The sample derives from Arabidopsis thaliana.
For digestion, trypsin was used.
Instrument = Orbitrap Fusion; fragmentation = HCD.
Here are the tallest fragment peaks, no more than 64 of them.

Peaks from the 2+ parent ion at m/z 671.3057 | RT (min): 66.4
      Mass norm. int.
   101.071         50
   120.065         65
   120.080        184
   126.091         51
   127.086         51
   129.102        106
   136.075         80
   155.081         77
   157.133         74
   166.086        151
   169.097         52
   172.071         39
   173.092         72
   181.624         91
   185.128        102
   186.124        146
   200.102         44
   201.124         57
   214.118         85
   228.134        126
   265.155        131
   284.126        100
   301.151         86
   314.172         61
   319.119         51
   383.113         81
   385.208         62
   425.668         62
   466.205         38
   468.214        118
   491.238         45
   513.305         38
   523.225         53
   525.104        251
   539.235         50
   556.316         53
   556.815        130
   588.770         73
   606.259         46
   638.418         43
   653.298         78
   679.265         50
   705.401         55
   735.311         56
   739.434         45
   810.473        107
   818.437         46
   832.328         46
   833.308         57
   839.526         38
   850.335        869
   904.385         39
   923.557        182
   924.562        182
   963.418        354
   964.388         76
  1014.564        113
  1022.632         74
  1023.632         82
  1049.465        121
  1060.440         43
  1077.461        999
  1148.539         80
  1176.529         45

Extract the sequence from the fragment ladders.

Taking the precursor at m/z 671.3057 with its charge of 2+, we get a neutral mass of 1340.597 Da.

b-ion series, N-terminus onward, starting at 1.007 (a proton):
b2 172.071: +171.064 = a gap (could be G + N, in either order)
b4 491.238: +319.167 = a gap (could be R + Y, in either order)
b5 606.259: +115.021 = D
b6 735.311: +129.052 = E
b7 850.335: +115.024 = D
b8 963.418: +113.083 = L/I
b9 1077.461: +114.043 = N
b10 1176.529: +99.068 = V
From the last b ion to the whole peptide (MH+ - H2O): 147.06 = F

Together the steps give <171.064><319.167>DEDLNVF, with each open stretch written as its mass. I and L are not distinguished.

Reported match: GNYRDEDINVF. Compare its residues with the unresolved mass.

Gap 171.064 -> GN (171.064)
Gap 319.167 -> YR (319.164)
Total: 1340.600 Da calculated, 1340.597 Da from the precursor.

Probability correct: 99%
Fragment annotation:
120.080	imm F
136.075	imm Y
166.086	y(1)
172.071	b(2)
186.124	int NV-CO
214.118	int NV
228.134	int IN
265.155	y(2)
425.668	b(7)++
491.238	b(4)
539.235	b(9)++
588.770	b(10)++
606.259	b(5)
735.311	b(6)
832.328	b(7)-H2O
833.308	b(7)-NH3
850.335	b(7)
963.418	b(8)
1049.465	a(9)
1060.440	b(9)-NH3
1077.461	b(9)
1148.539	a(10)
1176.529	b(10)